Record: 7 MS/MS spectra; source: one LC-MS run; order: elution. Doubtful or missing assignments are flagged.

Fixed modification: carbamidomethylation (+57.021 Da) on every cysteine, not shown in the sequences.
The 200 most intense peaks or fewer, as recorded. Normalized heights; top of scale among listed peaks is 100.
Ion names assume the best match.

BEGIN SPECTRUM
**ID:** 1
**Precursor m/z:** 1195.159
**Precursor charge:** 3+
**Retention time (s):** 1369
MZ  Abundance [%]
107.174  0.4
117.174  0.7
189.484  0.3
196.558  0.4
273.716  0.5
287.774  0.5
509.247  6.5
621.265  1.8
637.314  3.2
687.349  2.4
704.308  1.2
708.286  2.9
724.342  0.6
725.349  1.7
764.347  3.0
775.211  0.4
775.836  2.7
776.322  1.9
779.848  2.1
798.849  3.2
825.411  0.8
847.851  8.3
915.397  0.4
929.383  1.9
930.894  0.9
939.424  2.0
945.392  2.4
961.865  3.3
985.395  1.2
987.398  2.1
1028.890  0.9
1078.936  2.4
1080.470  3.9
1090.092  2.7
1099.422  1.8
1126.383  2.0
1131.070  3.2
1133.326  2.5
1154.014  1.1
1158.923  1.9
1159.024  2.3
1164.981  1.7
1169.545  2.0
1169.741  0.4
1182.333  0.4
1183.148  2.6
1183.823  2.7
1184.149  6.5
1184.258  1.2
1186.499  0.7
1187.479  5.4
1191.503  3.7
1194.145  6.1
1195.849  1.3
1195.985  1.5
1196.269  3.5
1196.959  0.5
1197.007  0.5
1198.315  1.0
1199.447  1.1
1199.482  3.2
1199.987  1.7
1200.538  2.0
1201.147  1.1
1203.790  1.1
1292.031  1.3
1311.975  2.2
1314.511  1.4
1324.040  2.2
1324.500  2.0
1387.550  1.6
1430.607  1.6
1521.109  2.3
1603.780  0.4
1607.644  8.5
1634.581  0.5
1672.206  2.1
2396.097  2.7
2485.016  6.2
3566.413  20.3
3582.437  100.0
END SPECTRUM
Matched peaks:
m/z 509.25: y5+
m/z 637.31: y6+
m/z 724.34: y7+
m/z 939.42: y9+
m/z 1607.64: y15+
m/z 847.85: y16++
m/z 929.38: y17++
m/z 1078.94: y20++
m/z 1199.48: y23++
m/z 2485.02: y24+
m/z 621.27: b6+
m/z 708.29: b7+
m/z 985.40: b9+
m/z 1186.50: b11+
m/z 1199.99: y23++ 13C
Likeliest peptide: QGGYSQSNYNSPGSGQNYSGPPSSY[+79.9663]QSSQGGYGR
P(correct): 50%
Lower-ranked matches: QGGYSQSNYNSPGSGQNYSGPPSS[+79.9663]YQSSQGGYGR (prob. 15%); QGGYSQSNYNSPGSGQNYSGPPS[+79.9663]SYQSSQGGYGR (prob. 10%)
The peaks do not settle the modification site.

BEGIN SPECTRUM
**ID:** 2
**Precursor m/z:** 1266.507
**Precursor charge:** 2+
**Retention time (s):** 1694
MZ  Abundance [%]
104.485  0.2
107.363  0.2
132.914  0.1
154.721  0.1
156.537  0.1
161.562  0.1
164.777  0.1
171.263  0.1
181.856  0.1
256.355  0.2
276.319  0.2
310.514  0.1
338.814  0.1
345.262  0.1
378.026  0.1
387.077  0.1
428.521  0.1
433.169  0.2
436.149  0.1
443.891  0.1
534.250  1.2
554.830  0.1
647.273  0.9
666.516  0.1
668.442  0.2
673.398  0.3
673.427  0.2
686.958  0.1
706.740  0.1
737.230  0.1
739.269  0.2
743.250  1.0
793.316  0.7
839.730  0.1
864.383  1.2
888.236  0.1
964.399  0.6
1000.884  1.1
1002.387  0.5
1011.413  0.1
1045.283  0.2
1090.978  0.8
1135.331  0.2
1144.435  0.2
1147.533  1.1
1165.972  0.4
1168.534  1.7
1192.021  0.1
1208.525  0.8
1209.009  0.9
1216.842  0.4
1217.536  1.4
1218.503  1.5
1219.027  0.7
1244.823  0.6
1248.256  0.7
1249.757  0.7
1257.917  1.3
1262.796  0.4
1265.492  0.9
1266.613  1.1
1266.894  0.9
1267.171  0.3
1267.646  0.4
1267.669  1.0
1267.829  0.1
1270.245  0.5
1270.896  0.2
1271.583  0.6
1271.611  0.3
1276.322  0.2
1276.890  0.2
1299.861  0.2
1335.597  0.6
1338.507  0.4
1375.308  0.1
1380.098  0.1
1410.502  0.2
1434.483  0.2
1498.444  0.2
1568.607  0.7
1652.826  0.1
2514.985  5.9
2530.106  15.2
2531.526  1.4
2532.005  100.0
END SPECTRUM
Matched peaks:
m/z 1000.88: y17++
m/z 433.17: b4+
m/z 647.27: b6+
m/z 1217.54: parent-H3PO4++
m/z 2532.01: parent+
Likeliest peptide: MAETVDTS[+79.9663]EMVNGATEQRTSS[+79.9663]K
P(correct): 5%
Lower-ranked matches: MAETVDTSEMVNGATEQRTS[+79.9663]S[+79.9663]K (prob. 5%); MAETVDTS[+79.9663]EMVNGATEQRTS[+79.9663]SK (prob. 5%); MAETVDT[+79.9663]SEMVNGATEQRTSS[+79.9663]K (prob. 5%)
The peaks do not settle the modification site.

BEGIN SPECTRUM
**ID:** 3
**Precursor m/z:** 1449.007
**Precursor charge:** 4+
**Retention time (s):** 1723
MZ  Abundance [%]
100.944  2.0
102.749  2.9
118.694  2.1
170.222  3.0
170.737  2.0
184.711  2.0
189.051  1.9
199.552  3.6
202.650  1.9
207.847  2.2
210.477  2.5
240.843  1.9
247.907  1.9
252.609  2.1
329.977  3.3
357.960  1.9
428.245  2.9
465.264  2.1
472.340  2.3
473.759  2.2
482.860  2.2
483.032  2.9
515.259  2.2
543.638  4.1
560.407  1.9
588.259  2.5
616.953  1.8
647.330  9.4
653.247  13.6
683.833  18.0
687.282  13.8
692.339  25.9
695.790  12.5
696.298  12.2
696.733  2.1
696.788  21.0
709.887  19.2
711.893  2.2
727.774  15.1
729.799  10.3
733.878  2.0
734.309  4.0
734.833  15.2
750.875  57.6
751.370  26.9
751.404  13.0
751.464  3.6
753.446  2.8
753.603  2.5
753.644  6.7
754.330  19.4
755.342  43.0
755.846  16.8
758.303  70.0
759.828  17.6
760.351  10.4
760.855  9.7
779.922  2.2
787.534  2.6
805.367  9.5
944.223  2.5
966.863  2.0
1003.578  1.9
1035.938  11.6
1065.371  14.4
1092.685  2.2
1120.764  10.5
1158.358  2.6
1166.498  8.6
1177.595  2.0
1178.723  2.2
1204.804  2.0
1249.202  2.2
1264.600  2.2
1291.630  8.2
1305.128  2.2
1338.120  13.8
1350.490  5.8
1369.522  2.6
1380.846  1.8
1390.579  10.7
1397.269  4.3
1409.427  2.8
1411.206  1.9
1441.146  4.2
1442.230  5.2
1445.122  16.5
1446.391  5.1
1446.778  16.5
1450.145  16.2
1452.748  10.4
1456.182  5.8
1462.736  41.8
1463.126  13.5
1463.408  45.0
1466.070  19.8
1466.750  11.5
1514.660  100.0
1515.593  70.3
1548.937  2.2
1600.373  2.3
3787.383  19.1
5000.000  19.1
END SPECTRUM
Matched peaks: nothing assigned
Likeliest peptide: no confident match

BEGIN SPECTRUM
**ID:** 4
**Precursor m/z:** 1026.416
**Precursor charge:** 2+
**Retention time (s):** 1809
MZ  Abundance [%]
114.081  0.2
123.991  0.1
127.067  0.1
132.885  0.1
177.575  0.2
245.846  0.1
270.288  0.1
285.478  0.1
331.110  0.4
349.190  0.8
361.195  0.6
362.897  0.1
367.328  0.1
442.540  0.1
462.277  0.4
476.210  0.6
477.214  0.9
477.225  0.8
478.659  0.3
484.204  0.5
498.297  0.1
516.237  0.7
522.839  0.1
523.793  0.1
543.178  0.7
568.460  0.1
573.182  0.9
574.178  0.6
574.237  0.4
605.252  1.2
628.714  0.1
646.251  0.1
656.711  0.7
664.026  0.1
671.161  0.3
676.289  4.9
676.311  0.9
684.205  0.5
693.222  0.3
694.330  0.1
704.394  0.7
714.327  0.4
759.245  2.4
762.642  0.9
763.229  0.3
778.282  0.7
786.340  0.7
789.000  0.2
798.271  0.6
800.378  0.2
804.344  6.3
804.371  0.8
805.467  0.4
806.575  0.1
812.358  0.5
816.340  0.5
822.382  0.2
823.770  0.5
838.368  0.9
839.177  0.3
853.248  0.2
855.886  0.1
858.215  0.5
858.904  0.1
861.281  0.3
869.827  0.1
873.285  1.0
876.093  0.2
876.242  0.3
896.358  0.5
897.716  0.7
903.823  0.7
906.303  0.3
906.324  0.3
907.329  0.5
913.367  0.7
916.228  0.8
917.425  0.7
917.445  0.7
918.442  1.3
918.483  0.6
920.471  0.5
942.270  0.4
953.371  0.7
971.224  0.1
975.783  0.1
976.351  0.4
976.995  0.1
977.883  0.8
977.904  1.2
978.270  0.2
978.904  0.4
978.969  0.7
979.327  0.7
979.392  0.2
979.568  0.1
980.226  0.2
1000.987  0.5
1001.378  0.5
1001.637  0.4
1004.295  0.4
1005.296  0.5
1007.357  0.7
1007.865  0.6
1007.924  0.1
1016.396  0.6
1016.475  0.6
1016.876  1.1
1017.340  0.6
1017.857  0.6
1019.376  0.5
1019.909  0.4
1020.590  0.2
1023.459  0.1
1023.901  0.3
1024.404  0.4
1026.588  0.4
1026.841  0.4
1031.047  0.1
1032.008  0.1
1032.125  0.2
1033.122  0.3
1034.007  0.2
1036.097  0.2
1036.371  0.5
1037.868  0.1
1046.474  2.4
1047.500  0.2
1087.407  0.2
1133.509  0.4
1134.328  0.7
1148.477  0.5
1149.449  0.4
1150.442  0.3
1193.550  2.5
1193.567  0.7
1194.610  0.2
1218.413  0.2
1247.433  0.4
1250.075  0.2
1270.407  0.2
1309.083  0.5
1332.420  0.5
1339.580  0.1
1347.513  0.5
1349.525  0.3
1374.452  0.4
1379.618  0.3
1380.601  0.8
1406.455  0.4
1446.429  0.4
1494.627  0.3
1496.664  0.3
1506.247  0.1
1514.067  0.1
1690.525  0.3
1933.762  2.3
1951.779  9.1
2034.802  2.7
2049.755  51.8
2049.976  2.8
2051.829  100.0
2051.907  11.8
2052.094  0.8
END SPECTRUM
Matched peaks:
m/z 349.19: y3+
m/z 462.28: y4+
m/z 704.39: y6+
m/z 920.47: y8+
m/z 1017.34: b8+
m/z 953.37: b16++
m/z 2051.83: parent+
Likeliest peptide: NDREYDS[+79.9663]GDTDEIIAMK
P(correct): 25%
Lower-ranked matches: NDREY[+79.9663]DSGDTDEIIAMK (prob. 20%); NDREYDSGDT[+79.9663]DEIIAMK (prob. 15%)
The peaks do not settle the modification site.

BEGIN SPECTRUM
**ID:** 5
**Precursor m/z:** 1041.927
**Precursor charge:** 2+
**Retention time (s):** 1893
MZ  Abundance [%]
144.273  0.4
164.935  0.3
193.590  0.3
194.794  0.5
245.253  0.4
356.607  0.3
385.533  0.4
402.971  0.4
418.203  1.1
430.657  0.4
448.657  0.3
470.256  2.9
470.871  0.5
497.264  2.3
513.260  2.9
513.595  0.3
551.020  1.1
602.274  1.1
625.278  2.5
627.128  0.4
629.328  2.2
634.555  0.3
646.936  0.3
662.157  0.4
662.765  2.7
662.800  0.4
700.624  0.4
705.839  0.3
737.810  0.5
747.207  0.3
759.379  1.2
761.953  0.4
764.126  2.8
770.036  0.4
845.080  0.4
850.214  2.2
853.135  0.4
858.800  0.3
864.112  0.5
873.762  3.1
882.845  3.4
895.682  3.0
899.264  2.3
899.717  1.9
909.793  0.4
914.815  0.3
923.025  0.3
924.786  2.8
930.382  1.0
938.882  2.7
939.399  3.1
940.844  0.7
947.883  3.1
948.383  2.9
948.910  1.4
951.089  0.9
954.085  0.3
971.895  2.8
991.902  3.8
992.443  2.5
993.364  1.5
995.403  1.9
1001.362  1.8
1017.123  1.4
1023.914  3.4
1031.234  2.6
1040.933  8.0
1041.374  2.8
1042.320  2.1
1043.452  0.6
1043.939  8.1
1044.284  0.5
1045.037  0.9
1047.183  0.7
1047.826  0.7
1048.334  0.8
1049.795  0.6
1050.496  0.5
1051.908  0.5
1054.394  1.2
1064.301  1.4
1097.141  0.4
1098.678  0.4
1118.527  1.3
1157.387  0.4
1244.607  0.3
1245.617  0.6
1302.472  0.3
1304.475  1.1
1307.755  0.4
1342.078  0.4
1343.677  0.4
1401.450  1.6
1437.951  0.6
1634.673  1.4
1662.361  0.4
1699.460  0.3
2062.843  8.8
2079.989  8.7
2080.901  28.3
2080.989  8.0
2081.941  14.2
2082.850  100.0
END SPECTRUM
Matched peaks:
m/z 470.26: y3+
m/z 1118.53: y9+
m/z 1634.67: y13+
m/z 947.88: y15++
m/z 938.88: y15-H2O++
m/z 2082.85: parent+
m/z 948.38: y15++ 13C
Likeliest peptide: STPYSAY[+79.9663]DPETYTGHWK
P(correct): 75%
Lower-ranked matches: STPY[+79.9663]SAYDPETYTGHWK (prob. 5%); STPYS[+79.9663]AYDPETYTGHWK (prob. 5%)
The peaks do not settle the modification site.

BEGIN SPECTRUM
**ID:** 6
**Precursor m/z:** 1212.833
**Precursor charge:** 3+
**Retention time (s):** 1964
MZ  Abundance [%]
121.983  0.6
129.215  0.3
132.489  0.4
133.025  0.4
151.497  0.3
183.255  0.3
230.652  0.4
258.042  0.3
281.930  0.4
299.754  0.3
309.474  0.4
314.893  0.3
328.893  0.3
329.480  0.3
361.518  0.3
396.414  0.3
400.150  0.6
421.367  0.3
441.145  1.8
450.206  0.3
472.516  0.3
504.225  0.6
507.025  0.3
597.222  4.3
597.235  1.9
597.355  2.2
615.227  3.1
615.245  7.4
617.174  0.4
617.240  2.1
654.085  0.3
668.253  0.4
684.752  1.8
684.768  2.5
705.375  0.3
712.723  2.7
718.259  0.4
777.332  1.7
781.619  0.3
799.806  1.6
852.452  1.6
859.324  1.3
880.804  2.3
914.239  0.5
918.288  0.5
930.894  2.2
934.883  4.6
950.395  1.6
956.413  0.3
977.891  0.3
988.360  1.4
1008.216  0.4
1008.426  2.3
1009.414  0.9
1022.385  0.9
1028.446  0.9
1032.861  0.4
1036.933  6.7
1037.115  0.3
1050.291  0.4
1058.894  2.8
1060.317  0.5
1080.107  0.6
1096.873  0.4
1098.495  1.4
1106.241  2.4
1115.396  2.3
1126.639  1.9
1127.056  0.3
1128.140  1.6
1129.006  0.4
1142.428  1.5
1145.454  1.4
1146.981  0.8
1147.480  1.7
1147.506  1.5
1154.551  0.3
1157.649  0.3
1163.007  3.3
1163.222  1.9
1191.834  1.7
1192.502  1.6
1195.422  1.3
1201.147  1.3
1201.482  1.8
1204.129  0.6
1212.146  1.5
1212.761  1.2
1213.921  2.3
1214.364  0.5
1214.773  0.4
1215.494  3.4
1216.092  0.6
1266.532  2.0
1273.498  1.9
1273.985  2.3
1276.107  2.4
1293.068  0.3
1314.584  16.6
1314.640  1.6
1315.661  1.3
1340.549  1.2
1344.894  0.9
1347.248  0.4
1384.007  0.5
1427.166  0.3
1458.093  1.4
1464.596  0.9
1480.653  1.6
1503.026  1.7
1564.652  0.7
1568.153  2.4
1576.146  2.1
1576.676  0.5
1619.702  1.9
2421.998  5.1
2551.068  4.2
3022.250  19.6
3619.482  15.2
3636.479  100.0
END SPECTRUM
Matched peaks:
m/z 852.45: y8+
m/z 934.88: y18++
m/z 1008.43: y19++
m/z 1036.93: y20++
m/z 1146.98: y22++
m/z 2422.00: y23+
m/z 3022.25: y28+
m/z 400.15: b5+
m/z 615.25: b7+
m/z 859.32: b9+
m/z 988.36: b10+
m/z 1215.49: b12+
m/z 1564.65: b15+
m/z 1266.53: y24-H2O++
m/z 597.22: b7-H2O+
m/z 3636.48: parent+
m/z 1147.48: y22++ 13C
Likeliest peptide: [-17.0265]-QGSGSSQPM[+15.9949]EVQEGYGFGSGDDPY[+79.9663]SSAEPHVSGVK
P(correct): 55%

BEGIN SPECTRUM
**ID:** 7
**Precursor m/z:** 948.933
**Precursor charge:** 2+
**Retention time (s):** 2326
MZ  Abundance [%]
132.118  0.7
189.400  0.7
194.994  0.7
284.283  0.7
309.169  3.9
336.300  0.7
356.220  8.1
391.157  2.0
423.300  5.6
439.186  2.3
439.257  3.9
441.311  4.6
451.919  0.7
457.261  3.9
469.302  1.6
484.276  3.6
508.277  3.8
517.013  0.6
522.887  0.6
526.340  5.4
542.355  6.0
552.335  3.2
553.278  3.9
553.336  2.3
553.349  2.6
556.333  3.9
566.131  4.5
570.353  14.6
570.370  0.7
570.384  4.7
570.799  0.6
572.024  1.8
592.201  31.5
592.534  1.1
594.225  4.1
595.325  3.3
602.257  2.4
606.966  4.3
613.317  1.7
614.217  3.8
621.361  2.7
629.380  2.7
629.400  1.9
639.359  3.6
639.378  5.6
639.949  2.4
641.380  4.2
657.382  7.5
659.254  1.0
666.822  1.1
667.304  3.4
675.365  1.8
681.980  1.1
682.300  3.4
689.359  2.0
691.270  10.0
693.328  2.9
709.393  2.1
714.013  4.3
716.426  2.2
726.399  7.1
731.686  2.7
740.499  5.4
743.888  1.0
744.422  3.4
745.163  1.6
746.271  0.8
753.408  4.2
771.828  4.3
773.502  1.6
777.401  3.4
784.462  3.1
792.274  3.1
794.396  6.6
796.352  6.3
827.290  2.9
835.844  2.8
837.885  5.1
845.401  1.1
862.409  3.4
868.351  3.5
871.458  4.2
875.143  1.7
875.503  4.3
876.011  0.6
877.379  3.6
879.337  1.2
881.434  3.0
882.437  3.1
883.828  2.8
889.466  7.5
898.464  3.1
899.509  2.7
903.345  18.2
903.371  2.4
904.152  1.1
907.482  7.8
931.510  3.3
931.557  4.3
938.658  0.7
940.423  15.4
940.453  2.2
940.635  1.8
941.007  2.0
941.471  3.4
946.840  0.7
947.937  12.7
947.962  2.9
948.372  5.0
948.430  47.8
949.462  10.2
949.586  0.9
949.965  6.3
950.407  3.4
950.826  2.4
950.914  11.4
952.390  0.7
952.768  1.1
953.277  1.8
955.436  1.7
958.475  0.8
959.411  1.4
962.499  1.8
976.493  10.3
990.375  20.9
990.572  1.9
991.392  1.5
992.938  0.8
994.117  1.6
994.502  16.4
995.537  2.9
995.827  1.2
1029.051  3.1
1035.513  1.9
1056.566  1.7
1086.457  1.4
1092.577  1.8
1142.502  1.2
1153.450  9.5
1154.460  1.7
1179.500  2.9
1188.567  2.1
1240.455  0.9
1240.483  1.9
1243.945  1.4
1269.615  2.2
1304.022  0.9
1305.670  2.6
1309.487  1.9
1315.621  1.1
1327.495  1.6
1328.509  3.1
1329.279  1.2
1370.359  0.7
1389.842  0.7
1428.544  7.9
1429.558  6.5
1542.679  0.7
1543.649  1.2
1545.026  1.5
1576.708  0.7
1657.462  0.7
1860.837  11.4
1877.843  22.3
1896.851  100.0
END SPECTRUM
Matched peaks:
m/z 592.20: y4+
m/z 691.27: y5+
m/z 903.35: y7+
m/z 990.38: y8+
m/z 1153.45: y9+
m/z 1240.48: y10+
m/z 1327.50: y11+
m/z 1428.54: y12+
m/z 835.84: y14++
m/z 356.22: b3+
m/z 469.30: b4+
m/z 570.35: b5+
m/z 657.38: b6+
m/z 744.42: b7+
m/z 907.48: b8+
m/z 994.50: b9+
m/z 1305.67: b12+
m/z 1309.49: y11-H2O+
m/z 552.34: b5-H2O+
m/z 639.38: b6-H2O+
m/z 726.40: b7-H2O+
m/z 889.47: b8-H2O+
m/z 976.49: b9-H2O+
m/z 1188.57: b11-H2O+
m/z 441.31: a4+
m/z 542.36: a5+
m/z 940.42: parent-NH3++
m/z 1896.85: parent+
m/z 439.19: internal-TSSY
m/z 553.34: b5-H2O+ 13C
m/z 1154.46: y9+ 13C
m/z 1429.56: y12+ 13C
Likeliest peptide: LLELTSSYSPDVSDY[+79.9663]K
P(correct): 99%

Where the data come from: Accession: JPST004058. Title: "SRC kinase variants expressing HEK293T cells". Organism of origin: Homo sapiens. Recorded for this sample: strain: HEK293T; material: cell lysate; extract: TiO2 phosphopeptide enrichment. For digestion, trypsin was used.